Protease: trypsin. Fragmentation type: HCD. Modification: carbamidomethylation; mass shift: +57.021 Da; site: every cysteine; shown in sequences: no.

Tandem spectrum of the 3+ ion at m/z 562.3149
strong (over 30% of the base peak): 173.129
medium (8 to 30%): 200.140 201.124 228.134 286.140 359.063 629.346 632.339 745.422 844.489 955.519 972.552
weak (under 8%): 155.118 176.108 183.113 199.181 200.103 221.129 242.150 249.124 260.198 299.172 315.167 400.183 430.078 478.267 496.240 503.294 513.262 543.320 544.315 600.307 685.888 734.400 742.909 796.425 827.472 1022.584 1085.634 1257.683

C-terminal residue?
Lysine, symbol K.

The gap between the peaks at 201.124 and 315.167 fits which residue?
The match is asparagine (N): gap 114.043, residue mass 114.043.

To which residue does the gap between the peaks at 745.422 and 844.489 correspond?
The two peaks differ by 99.067; this matches valine (V), residue mass 99.068.

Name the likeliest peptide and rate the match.
1) SLNLGDIQVLENNKK - 99%

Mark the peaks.
503.294 is y4 | 632.339 is y5 | 745.422 is y6 | 844.489 is y7 | 972.552 is y8 | 1085.634 is y9 | 543.320 is y9++ | 1257.683 is y11 | 629.346 is y11++ | 685.888 is y12++ | 742.909 is y13++ | 201.124 is b2 | 315.167 is b3 | 827.472 is y7-NH3 | 955.519 is y8-NH3 | 478.267 is y8-NH3++ | 734.400 is y13-NH3++ | 183.113 is b2-H2O | 173.129 is a2 | 200.140 is int(LN-CO) | 228.134 is int(LN) | 242.150 is int(IQ) | 286.140 is int(LGD) | 400.183 is int(NLGD)

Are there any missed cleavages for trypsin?
Cleavage did not occur after K14; the total is 1.

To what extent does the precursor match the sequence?
The computed m/z is 562.3125; the error is therefore +4.3 ppm.